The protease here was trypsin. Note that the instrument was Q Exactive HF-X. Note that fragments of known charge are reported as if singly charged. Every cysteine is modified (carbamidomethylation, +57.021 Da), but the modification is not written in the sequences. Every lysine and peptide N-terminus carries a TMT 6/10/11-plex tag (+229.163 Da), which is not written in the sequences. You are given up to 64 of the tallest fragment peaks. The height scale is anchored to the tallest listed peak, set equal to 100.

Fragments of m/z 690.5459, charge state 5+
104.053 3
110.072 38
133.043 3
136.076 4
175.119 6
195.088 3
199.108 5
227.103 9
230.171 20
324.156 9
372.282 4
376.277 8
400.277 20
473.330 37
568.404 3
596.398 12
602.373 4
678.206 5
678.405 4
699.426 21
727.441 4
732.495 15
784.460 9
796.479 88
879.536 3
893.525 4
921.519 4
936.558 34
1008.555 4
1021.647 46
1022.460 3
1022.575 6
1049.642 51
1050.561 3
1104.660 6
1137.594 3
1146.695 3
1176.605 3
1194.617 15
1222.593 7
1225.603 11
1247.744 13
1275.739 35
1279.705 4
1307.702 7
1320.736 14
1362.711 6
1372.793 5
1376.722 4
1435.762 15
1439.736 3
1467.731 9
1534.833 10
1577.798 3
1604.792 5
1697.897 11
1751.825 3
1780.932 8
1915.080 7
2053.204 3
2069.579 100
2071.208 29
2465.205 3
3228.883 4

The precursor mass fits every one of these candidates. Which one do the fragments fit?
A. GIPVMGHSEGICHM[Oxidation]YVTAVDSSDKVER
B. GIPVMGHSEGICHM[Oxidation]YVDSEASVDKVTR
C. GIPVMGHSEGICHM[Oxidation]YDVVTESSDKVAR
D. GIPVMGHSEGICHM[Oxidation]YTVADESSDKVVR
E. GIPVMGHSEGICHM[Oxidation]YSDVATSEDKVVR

Answer: B (GIPVMGHSEGICHM[Oxidation]YVDSEASVDKVTR).

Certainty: confident
What each peak is: 175.119 -> y1 | 732.495 -> y4 | 1104.660 -> y8 | 1320.736 -> y10 | 1435.762 -> y11 | 1534.833 -> y12 | 1697.897 -> y13 | 400.277 -> b2 | 596.398 -> b4 | 727.441 -> b5 | 784.460 -> b6 | 921.519 -> b7 | 1008.555 -> b8 | 1137.594 -> b9 | 1194.617 -> b10 | 1307.702 -> b11 | 1467.731 -> b12 | 1604.792 -> b13 | 1751.825 -> b14 | 1780.932 -> y14-CH4SO | 1176.605 -> b10-H2O | 372.282 -> a2 | 568.404 -> a4 | 893.525 -> a7 | 1279.705 -> a11 | 1439.736 -> a12 | 104.053 -> imm. M | 110.072 -> imm. H | 133.043 -> imm. C(cam) | 136.076 -> imm. Y | 230.171 -> intact tag